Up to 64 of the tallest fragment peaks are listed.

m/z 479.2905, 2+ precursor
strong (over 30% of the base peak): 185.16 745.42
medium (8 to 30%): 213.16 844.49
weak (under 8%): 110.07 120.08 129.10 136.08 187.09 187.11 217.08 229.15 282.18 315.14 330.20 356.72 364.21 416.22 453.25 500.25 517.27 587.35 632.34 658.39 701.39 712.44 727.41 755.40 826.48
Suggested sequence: IVSATRTPI
Assignment confidence: medium, 75%
Runners-up: IVSAAKAANI, very low, 20%
Observed mass: 956.566 Da
Peak annotations, taking the likeliest candidate:
m/z 229.15: y2+
m/z 330.20: y3+
m/z 587.35: y5+
m/z 658.39: y6+
m/z 745.42: y7+
m/z 844.49: y8+
m/z 213.16: b2+
m/z 826.48: b8+
m/z 727.41: y7-H2O+
m/z 364.21: y7-H2O++
m/z 282.18: b3-H2O+
m/z 185.16: a2+
m/z 187.11: internal-VS
m/z 416.22: internal-SATR

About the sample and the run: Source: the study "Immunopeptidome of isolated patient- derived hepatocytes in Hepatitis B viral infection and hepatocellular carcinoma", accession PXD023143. Sample from Homo sapiens. Sample conditions: extract: HLA-I bound peptides (immunoprecipitation). Protease: none. Data were collected with HCD fragmentation on Orbitrap Fusion Lumos.